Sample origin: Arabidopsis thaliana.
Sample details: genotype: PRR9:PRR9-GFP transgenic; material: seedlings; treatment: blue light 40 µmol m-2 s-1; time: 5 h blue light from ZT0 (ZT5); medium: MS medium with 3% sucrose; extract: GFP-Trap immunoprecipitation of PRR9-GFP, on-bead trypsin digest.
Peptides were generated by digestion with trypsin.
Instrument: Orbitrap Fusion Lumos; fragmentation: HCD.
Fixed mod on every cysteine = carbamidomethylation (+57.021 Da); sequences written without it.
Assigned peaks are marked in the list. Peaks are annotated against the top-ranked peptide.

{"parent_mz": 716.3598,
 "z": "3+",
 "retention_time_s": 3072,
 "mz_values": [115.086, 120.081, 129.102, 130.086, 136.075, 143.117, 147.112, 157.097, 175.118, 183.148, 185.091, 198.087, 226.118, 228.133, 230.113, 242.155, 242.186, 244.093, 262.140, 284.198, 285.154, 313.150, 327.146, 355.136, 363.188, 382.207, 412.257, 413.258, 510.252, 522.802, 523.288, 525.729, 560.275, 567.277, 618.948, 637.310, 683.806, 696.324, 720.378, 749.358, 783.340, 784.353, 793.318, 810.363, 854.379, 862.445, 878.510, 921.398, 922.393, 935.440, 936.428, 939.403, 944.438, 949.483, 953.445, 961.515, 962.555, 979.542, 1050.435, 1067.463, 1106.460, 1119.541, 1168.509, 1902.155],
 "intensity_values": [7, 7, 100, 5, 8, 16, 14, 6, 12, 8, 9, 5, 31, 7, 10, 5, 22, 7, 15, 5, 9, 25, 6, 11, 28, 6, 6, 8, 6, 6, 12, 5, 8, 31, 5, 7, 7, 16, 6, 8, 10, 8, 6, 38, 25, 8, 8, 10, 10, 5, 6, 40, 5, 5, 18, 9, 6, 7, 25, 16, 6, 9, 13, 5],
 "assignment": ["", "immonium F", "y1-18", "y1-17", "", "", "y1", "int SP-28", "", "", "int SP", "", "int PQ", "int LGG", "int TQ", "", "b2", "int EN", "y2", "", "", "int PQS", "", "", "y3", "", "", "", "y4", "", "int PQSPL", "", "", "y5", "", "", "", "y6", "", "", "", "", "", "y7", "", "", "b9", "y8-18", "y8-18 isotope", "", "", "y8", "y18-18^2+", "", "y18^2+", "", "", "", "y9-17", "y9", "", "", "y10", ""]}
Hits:
1. LKPQSPLGGTTQENEGFTDK (secure, 99%)
PTMs: none
Formula: C92H147N25O34
Calculated mass: 2146.0542 Da
Mass error: +1.6 ppm
Cleavages seen: 12 of 19
Precursor neutral mass: 2146.058 Da
Order not shown by the fragments: L1-K2, P3-G9